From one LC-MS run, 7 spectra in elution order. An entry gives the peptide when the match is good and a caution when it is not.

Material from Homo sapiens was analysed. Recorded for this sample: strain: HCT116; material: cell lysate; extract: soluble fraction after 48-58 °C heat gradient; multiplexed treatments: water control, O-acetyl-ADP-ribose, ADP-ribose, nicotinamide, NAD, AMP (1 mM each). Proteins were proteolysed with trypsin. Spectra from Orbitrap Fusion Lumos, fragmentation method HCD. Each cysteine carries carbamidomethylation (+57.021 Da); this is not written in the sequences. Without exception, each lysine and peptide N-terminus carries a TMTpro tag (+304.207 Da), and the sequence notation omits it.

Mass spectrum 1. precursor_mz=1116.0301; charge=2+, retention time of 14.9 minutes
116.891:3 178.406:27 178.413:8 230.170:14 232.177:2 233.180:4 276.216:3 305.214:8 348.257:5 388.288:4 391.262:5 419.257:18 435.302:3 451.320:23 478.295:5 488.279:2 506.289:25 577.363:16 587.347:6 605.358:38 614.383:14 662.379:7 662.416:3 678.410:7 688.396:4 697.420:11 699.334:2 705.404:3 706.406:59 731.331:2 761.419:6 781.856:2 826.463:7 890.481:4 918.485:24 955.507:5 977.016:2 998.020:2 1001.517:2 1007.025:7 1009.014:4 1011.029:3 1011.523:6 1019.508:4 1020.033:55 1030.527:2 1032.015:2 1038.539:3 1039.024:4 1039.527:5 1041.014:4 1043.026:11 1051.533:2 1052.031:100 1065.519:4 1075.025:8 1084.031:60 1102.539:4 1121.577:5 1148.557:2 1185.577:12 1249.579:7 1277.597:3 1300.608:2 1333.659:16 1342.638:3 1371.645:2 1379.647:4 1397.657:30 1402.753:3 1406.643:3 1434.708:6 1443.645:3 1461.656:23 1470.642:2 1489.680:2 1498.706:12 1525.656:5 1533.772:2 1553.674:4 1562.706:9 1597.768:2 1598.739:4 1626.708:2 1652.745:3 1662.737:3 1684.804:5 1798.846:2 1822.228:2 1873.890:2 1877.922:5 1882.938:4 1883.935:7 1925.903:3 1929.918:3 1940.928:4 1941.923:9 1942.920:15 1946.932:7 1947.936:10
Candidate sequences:
1) NSVTPDMM(+31.99)EEM(+15.99)YK | 45%
2) NSVTPDM(+31.99)MEEM(+15.99)YK | 45%
Same sequence; the site is what is uncertain.
Peak identities (best match):
  305.214 cleaved tag
  391.262 a1
  419.257 b1
  451.320 y1
  478.295 a2
  488.279 b2-H2O
  506.289 b2
  577.363 a3
  587.347 b3-H2O
  605.358 b3
  614.383 y2
  678.410 a4
  688.396 b4-H2O
  697.420 y3-CH4SO
  706.406 b4
  761.419 y3
  826.463 y4-CH4SO
  918.485 b6
  955.507 y5-CH4SO
  1019.508 y5
  1084.031 precursor-CH4SO^2+
  1249.579 y7-CH4SO
  1461.656 y9-CH4SO
  1470.642 b10
  1525.656 y9
  1553.674 b11-CH4SO
  1562.706 y10-CH4SO
  1626.708 y10

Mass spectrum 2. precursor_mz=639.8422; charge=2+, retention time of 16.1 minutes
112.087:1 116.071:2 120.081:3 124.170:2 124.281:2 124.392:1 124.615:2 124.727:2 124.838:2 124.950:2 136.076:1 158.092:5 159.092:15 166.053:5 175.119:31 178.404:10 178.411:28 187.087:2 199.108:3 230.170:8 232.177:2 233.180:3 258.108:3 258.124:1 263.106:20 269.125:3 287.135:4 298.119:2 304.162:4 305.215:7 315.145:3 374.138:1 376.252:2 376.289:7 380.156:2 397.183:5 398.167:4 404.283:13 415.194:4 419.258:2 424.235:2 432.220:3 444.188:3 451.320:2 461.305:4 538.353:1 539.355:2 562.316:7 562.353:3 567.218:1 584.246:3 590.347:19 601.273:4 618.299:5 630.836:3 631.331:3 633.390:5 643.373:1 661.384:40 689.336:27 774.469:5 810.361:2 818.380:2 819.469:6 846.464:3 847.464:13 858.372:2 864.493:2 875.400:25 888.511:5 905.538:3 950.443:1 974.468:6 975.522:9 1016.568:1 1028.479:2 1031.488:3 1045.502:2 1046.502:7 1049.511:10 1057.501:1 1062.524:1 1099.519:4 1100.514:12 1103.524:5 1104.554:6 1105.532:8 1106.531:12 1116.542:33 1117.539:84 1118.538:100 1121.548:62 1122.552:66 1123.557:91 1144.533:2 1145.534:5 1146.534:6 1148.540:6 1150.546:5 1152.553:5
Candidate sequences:
1) VGEAWQER | 99%
Formula: C50[13C]7H88N14[15N]2O17
Share of listed intensity explained: 27%
Bonds covered: 7 of 7
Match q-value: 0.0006
Peak identities:
  112.087 imm(R-NH3)
  158.092 y1-NH3
  159.092 imm(W)
  175.119 y1
  258.108 internal GEA
  287.135 y2-NH3
  304.162 y2
  305.215 cleaved tag
  376.289 a1
  404.283 b1
  415.194 y3-NH3
  432.220 y3
  444.188 internal WQE
  461.305 b2
  562.353 a3
  590.347 b3
  601.273 y4-NH3
  618.299 y4
  630.836 precursor-H2O^2+
  631.331 precursor-NH3^2+
  633.390 a4
  643.373 b4-H2O
  661.384 b4
  689.336 y5
  818.380 y6
  819.469 a5
  847.464 b5
  858.372 y7-NH3
  875.400 y7
  975.522 b6

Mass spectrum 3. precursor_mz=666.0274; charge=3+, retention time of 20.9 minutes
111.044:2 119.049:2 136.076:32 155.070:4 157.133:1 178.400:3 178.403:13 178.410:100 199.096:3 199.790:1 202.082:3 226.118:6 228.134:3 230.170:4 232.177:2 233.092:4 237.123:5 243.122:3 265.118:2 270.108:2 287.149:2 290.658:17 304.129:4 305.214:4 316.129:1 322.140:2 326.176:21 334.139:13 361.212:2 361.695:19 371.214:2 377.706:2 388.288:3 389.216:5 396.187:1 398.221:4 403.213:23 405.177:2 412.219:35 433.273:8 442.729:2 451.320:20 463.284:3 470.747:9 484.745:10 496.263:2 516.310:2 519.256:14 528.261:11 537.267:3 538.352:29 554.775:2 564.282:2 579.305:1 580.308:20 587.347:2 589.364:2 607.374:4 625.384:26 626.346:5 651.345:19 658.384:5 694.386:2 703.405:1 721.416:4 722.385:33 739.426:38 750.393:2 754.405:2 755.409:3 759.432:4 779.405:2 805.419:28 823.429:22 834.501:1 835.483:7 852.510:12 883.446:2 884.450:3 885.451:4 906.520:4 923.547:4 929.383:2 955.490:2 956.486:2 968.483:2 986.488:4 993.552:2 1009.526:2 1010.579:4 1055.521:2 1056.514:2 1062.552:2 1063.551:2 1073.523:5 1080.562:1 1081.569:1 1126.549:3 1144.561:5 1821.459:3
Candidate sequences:
1) GAM(+15.99)AATYSALNSSK | 99%
Formula: C73[13C]14H144N18[15N]4O28S
Share of listed intensity explained: 49%
Bonds covered: 12 of 13
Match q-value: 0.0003
Peak identities:
  136.076 imm(Y)
  202.082 internal NS
  228.134 internal LN
  237.123 internal TY-CO
  265.118 internal TY
  304.129 internal YSA-H2O
  305.214 cleaved tag
  322.140 internal YSA
  361.212 y4-H2O^2+
  433.273 b2
  451.320 y1
  516.310 b3-CH4SO
  538.352 y2
  580.308 b3
  587.347 b4-CH4SO
  607.374 y3-H2O
  625.384 y3
  651.345 b4
  658.384 b5-CH4SO
  694.386 a5
  721.416 y4-H2O
  722.385 b5
  739.426 y4
  759.432 b6-CH4SO
  805.419 b6-H2O
  823.429 b6
  834.501 y5-H2O
  835.483 y5-NH3
  852.510 y5
  906.520 y6-NH3
  923.547 y6
  968.483 b7-H2O
  986.488 b7
  993.552 y7-NH3
  1009.526 b8-CH4SO
  1010.579 y7
  1055.521 b8-H2O
  1073.523 b8
  1080.562 b9-CH4SO
  1081.569 b9-CH4SO 13C
  1126.549 b9-H2O
  1144.561 b9

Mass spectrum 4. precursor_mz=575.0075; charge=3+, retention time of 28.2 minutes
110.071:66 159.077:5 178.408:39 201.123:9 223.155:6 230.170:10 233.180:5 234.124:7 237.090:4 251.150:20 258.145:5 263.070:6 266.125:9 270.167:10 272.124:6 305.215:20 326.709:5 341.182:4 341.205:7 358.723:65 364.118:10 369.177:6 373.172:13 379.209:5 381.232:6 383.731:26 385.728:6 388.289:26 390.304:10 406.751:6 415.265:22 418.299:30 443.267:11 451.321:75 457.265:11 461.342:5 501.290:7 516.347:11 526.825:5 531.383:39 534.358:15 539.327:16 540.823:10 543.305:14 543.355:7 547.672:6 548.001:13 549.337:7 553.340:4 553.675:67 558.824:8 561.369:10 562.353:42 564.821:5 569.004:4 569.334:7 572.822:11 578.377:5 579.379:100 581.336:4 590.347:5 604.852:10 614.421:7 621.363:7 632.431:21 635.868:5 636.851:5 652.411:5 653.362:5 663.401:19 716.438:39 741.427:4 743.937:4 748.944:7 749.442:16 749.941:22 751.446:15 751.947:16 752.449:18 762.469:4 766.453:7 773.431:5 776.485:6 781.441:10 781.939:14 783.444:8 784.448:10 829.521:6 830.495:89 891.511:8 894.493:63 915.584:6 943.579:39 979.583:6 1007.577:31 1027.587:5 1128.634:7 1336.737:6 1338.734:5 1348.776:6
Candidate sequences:
1) IITM(+15.99)DLHQK | 50%
2) LITM(+15.99)DLHQK | 50%
The I/L forms fit the peaks equally well.
Peak identities (best match):
  110.071 imm(H)
  223.155 internal LH-CO
  251.150 internal LH
  263.070 internal M(+15.99)D
  266.125 internal HQ
  305.215 cleaved tag
  358.723 y3^2+
  364.118 internal TM(+15.99)D
  379.209 internal LHQ
  390.304 a1
  406.751 y4-NH3^2+
  415.265 y4^2+
  418.299 b1
  451.321 y1
  531.383 b2
  553.675 precursor-CH4SO^3+
  561.369 y2-H2O
  562.353 y2-NH3
  569.004 precursor-H2O^3+
  569.334 precursor-NH3^3+
  572.822 b7^2+
  579.379 y2
  614.421 b3-H2O
  621.363 y8-CH4SO^2+
  632.431 b3
  636.851 b8^2+
  653.362 y8^2+
  716.438 y3
  829.521 y4
  830.495 b5-CH4SO
  894.493 b5
  943.579 b6-CH4SO
  979.583 a6
  1007.577 b6
  1027.587 y6-CH4SO
  1128.634 y7-CH4SO

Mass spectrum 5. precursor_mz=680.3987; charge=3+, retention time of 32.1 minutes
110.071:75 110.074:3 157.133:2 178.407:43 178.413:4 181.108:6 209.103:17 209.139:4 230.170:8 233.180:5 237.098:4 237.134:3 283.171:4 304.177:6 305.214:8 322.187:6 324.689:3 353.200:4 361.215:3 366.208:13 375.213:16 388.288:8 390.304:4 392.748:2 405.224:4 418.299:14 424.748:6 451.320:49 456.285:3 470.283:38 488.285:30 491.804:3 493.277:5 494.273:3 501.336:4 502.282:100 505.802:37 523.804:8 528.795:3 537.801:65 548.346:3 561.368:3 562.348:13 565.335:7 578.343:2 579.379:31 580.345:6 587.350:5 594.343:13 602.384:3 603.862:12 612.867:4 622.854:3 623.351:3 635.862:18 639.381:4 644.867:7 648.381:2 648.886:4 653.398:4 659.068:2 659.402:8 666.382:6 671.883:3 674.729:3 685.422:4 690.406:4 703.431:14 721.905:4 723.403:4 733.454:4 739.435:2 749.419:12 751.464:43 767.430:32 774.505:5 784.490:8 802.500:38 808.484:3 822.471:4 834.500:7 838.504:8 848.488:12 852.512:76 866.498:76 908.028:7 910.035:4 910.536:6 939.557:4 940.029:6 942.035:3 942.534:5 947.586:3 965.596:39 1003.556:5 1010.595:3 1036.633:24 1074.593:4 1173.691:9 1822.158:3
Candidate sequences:
1) LM(+15.99)TTVHAITATQK | 99%
Formula: C77[13C]14H157N19[15N]4O26S
Share of listed intensity explained: 70%
Bonds covered: 11 of 12
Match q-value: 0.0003
Peak identities:
  110.071 imm(H)
  181.108 internal HA-CO
  209.103 internal HA
  209.139 internal VH-CO
  237.134 internal VH
  305.214 cleaved tag
  322.187 internal HAI
  390.304 a1
  418.299 b1
  451.320 y1
  493.277 b6-H2O^2+
  501.336 b2-CH4SO
  502.282 b6^2+
  528.795 b7-H2O^2+
  537.801 b7^2+
  561.368 y2-H2O
  562.348 y2-NH3
  565.335 b2
  578.343 y8-H2O^2+
  579.379 y2
  587.350 y8^2+
  594.343 b8^2+
  602.384 b3-CH4SO
  635.862 b9-H2O^2+
  644.867 b9^2+
  659.068 precursor-CH4SO^3+
  666.382 b3
  674.729 precursor-NH3^3+
  703.431 b4-CH4SO
  721.905 b11-H2O^2+
  733.454 y4-H2O
  739.435 a4
  749.419 b4-H2O
  751.464 y4
  767.430 b4
  802.500 b5-CH4SO
  834.500 y5-H2O
  838.504 a5
  848.488 b5-H2O
  852.512 y5
  866.498 b5
  939.557 b6-CH4SO
  947.586 y6-H2O
  965.596 y6
  1003.556 b6
  1010.595 b7-CH4SO
  1036.633 y7
  1074.593 b7
  1173.691 y8

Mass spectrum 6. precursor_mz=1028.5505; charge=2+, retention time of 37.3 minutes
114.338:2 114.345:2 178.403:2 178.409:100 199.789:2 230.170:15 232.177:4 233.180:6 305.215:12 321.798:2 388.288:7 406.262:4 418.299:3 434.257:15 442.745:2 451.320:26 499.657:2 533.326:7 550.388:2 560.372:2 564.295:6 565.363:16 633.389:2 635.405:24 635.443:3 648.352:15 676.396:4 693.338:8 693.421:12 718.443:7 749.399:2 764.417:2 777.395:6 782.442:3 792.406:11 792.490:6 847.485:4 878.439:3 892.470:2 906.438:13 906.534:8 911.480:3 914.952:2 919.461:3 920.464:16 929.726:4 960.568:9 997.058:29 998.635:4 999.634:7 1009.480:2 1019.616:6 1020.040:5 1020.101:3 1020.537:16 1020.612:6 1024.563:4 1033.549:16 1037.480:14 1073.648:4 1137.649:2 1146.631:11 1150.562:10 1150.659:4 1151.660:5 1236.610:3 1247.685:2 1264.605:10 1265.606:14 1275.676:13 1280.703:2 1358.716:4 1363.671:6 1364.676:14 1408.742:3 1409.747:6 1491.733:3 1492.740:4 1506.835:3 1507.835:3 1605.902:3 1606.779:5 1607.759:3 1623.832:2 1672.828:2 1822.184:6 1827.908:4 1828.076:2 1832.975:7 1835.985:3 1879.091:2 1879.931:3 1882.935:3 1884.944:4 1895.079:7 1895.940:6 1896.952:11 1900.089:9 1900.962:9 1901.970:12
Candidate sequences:
1) EVDEQ(+0.98)MLNVQNK | 99%
Formula: C75[13C]14H148N18[15N]4O30S
Share of listed intensity explained: 32%
Bonds covered: 11 of 11
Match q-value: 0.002
Peak identities:
  305.215 cleaved tag
  406.262 a1
  434.257 b1
  451.320 y1
  533.326 b2
  565.363 y2
  648.352 b3
  676.396 y3-NH3
  693.421 y3
  749.399 a4
  777.395 b4
  792.490 y4
  878.439 a5
  906.438 b5
  906.534 y5
  1009.480 a6
  1019.616 y6
  1020.040 precursor-NH3^2+
  1037.480 b6
  1150.562 b7
  1150.659 y7
  1151.660 y7 13C
  1236.610 a8
  1264.605 b8
  1265.606 b8 13C
  1363.671 b9
  1408.742 y9
  1491.733 b10
  1492.740 b10 13C

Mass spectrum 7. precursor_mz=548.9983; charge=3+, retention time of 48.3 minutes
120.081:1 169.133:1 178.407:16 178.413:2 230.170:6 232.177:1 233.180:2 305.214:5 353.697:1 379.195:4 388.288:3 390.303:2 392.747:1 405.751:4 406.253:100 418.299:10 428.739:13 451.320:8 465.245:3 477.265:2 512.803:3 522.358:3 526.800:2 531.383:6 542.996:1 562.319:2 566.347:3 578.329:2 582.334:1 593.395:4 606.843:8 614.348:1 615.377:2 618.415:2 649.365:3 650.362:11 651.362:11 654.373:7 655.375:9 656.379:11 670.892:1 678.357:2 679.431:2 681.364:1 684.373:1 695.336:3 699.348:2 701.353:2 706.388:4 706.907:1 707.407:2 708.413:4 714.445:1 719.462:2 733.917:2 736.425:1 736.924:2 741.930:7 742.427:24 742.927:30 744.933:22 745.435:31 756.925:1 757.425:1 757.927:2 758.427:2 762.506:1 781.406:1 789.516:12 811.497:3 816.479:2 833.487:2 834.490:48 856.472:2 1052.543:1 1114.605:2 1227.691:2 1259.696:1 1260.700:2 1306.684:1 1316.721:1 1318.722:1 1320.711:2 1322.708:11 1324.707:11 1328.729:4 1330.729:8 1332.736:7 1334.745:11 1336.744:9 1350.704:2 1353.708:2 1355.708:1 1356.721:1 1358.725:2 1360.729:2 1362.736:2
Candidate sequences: no confident match